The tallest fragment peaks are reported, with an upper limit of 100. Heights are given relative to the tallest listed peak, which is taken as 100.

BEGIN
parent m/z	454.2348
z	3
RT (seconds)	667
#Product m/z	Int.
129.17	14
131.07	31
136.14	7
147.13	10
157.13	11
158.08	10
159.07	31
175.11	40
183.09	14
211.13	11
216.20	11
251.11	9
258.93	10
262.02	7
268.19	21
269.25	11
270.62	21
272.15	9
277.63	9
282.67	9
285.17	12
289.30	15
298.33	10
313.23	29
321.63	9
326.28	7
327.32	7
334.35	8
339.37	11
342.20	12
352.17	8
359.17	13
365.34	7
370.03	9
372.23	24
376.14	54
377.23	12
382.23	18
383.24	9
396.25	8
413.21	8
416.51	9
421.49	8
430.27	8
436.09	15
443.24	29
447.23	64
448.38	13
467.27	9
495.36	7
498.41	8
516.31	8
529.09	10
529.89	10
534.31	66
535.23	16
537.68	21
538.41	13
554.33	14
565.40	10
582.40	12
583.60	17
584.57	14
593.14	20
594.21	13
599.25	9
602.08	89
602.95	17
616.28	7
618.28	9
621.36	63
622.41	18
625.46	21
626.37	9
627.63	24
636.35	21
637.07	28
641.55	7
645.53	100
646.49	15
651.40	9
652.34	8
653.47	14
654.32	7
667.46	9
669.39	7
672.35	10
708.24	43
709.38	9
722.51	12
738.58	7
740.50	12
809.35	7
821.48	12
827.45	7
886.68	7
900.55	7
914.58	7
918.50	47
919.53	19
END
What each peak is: 645.53 (y12 2+) | 602.08 (y11 2+) | 534.31 (y5) | 447.23 (y4) | 621.36 (y6) | 376.14 (y3) | 918.50 (y9) | 708.24 (y7) | 175.11 (y1) | 131.07 (a2) | 159.07 (b2) | 443.24 (b4) | 270.62 (b5 2+) | 919.53 (y9 isotope) | 622.41 (y6 isotope) | 535.23 (y5 isotope) | 289.30 (y2) | 653.47 (b6) | 448.38 (y4 isotope) | 359.17 (y3-NH3 or y10 3+) | 821.48 (y8) | 377.23 (y3 isotope) | 740.50 (b7) | 157.13 (y1-H2O) | 272.15 (y2-NH3) | 709.38 (y7 isotope) | 914.58 (b9) | 327.32 (b6 2+) | 809.35 (b8-H2O) | 900.55 (y9-H2O) | 654.32 (b6 isotope) | 827.45 (b8)
Candidates:
1. ASQRPLSSSASNR - secure, 99%
Modified residues: none
Chemical formula: C53H93N21O21
Precursor mass error: -2.1 ppm
Intensity explained: 53%
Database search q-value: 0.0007
Organism: Homo sapiens
Stretches of unproven order: Q3-R4

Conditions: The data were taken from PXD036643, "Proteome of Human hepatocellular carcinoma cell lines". Origin (species): Homo sapiens. Digestion: trypsin. Setup: Q Exactive HF, HCD. MS2 resolution: low (0.5 m/z tolerance).